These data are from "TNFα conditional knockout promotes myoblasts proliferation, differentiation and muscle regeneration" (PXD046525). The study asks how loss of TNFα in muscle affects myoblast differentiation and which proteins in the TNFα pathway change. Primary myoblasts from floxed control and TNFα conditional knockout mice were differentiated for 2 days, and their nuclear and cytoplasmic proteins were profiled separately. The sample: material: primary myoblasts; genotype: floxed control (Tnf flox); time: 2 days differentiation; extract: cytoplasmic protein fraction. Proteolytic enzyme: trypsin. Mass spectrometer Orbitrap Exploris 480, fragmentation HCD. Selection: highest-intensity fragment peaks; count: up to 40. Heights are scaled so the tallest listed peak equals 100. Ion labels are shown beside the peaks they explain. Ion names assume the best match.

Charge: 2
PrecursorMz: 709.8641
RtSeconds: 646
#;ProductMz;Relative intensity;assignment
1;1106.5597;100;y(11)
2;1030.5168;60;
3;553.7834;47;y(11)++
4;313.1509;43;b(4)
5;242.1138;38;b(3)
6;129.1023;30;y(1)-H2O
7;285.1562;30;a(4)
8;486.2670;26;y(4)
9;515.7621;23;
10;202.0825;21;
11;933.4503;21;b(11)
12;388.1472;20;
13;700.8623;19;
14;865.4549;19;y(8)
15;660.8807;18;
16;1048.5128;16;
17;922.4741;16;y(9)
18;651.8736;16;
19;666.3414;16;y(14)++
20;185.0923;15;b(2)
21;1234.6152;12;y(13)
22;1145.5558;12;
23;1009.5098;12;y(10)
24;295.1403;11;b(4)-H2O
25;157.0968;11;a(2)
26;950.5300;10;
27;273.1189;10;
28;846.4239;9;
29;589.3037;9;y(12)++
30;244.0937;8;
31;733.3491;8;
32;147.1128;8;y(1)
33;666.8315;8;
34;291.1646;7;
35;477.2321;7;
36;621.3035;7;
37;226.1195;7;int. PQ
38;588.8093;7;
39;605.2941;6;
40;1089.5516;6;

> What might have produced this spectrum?
SPGAPSGPGPQPNQK, 90%

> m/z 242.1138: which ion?
m/z 242.1138 is identified as b(3), representing the first 3 residues (SPG), charge 1+.

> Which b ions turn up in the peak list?
b2, b3, b4 and b11.

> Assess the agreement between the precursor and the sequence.
The computed m/z is 709.8548; the error is therefore +13.1 ppm.